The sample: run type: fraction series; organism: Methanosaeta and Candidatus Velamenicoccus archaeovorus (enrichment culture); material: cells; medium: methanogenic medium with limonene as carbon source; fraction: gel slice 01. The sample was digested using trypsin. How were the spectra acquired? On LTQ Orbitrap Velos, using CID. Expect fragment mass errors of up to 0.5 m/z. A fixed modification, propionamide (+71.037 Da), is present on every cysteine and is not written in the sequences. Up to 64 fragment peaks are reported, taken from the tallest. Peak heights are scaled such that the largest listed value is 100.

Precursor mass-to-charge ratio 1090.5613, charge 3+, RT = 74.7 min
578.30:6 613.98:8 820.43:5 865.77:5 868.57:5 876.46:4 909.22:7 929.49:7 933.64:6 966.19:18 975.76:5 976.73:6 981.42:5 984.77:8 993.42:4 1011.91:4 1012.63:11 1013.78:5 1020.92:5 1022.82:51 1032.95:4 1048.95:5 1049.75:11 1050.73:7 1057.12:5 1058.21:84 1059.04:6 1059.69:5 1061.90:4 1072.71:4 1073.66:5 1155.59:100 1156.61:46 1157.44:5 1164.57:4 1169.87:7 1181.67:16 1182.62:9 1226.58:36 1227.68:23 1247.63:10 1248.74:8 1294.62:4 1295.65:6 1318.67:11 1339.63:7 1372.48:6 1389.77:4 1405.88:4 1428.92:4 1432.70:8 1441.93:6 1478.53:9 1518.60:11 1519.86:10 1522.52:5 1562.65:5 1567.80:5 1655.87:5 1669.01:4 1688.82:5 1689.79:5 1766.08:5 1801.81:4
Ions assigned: 929.49 y8, 1155.59 y10, 578.30 y10++, 1226.58 y11, 613.98 y11++, 1339.63 y12, 876.46 y16++, 1011.91 y19++, 1478.53 y28++, 820.43 b8, 1247.63 b12, 1318.67 b13, 1389.77 b14, 1518.60 b15, 1688.82 b17, 966.19 b19++, 1022.82 b20++, 1058.21 b21++, 1156.61 y10 M+1, 1227.68 y11 M+1, 1248.74 b12 M+1, 1689.79 b17 M+1
Sequence: NLSPGTYSISQVAAEGINQIAPEGPWTVELK
Reliability: near certain, 99%
Chemical formula: C146H229N37O48 | Monoisotopic mass: 3268.6616 Da | Bond coverage: 11 of 30 | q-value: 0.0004 | Observed mass: 3268.662 Da | Stretches of unproven order: N1-S3, P4-S8, I9-V12, G16-I17, N18-Q19, P22-E23, G24-K31